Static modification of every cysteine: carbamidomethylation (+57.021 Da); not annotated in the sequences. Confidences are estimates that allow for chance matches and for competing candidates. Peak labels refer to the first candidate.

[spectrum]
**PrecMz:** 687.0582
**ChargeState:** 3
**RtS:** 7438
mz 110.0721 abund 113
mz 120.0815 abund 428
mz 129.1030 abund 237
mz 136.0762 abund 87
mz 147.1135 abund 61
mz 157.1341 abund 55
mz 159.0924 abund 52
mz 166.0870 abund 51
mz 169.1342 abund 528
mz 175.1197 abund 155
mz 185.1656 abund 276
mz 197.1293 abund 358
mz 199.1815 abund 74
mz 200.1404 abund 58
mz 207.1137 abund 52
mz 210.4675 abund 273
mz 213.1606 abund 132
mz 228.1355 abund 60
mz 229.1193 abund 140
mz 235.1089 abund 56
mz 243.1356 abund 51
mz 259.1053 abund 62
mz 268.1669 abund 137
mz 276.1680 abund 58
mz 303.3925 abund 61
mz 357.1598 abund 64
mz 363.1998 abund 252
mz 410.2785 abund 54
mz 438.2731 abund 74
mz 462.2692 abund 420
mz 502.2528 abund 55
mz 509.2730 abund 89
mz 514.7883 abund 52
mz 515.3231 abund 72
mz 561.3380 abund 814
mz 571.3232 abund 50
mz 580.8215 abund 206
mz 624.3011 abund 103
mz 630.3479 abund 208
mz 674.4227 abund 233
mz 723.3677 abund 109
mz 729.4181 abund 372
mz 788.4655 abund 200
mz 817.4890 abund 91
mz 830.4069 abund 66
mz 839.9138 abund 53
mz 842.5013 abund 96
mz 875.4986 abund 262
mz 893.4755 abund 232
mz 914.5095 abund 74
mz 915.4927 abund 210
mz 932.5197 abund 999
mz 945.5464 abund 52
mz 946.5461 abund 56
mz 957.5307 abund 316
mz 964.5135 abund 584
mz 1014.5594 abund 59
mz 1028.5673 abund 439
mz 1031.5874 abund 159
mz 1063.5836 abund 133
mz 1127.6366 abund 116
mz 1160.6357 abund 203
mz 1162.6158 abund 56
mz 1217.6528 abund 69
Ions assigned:
| m/z | ion |
|---|---|
| 175.1197 | y1 |
| 276.1680 | y2 |
| 363.1998 | y3 |
| 462.2692 | y4 |
| 561.3380 | y5 |
| 674.4227 | y6 |
| 788.4655 | y7 |
| 875.4986 | y8 |
| 932.5197 | y9 |
| 1031.5874 | y10 |
| 1217.6528 | y12 |
| 515.3231 | b5 |
| 630.3479 | b6 |
| 729.4181 | b7 |
| 842.5013 | b8 |
| 957.5307 | b9 |
| 1028.5673 | b10 |
| 514.7883 | b10++ |
| 1127.6366 | b11 |
| 914.5095 | y9-H2O |
| 915.4927 | y9-NH3 |
| 1014.5594 | y10-NH3 |
| 200.1404 | int NI-CO |
| 228.1355 | int NI |
| 229.1193 | int ID |
| 259.1053 | int GSN |
Candidate: KVSSIDVLDAVGSNIVVSTR
Conf.: 90%
Modifications: none
Formula: C88H155N25O31
Intensity explained: 52%
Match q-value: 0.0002
Measured neutral mass: 2058.153 Da
Probably mixed in: LVPVAGLVDSFQK [z=2] - y1 147.1135, b2 213.1606, y4 509.2730, y5 624.3011, y6 723.3677, y8 893.4755, y9 964.5135, y10 1063.5836, y11 1160.6357

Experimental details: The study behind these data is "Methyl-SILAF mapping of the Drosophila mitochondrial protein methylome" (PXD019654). Source species: Drosophila melanogaster. Cleavage enzyme: trypsin. Ion dissociation was performed by HCD.